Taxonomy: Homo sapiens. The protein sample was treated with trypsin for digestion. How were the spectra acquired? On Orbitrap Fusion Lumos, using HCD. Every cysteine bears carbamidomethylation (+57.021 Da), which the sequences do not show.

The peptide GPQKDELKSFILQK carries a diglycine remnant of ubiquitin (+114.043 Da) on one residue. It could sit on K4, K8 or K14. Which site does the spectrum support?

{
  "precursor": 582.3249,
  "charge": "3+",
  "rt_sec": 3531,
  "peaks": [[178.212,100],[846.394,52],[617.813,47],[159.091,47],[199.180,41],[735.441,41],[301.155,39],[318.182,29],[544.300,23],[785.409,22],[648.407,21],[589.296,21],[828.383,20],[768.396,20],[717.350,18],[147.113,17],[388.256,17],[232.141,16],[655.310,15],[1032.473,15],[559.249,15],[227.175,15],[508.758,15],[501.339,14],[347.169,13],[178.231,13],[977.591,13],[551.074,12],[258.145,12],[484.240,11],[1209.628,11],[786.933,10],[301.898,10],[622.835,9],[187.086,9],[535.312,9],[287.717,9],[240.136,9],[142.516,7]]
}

The site is K8: GPQKDELK(gg)SFILQK. Ion evidence (b6 at 655.310, b7 at 768.396 and y7 at 977.591) fits K8, not K4. y1 at 147.113, y5 at 648.407 and y6 at 735.441: consistent with K8, not with K14.

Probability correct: 99%
Explained peaks: 147.113 is y1, 258.145 is y2-17, 388.256 is y3, 501.339 is y4, 648.407 is y5, 655.310 is b6, 735.441 is y6, 768.396 is b7, 786.933 is y12-18^2+, 977.591 is y7